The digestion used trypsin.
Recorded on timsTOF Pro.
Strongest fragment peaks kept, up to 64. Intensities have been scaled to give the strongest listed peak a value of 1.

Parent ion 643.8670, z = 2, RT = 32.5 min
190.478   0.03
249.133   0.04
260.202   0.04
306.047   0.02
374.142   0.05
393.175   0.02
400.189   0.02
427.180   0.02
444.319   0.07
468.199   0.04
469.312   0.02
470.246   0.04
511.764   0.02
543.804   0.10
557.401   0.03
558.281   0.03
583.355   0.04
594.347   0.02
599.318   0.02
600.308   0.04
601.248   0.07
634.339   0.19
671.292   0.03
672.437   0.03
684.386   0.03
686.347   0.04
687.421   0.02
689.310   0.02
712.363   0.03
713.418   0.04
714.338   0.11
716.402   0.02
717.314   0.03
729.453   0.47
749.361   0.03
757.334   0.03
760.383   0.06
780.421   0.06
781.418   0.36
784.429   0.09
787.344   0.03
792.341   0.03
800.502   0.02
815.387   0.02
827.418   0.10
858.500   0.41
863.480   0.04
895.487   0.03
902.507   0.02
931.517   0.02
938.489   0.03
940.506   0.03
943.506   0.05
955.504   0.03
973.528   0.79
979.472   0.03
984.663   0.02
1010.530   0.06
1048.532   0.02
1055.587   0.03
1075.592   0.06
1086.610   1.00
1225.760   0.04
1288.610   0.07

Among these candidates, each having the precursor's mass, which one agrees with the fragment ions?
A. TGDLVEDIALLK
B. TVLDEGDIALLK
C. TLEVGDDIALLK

B, TVLDEGDIALLK.

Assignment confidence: high
Fragment ions: 260.202 is y(2), 444.319 is y(4), 543.804 is y(10)++, 557.401 is y(5), 558.281 is b(5), 672.437 is y(6), 729.453 is y(7), 858.500 is y(8), 955.504 is y(9)-H2O, 973.528 is y(9), 1086.610 is y(10)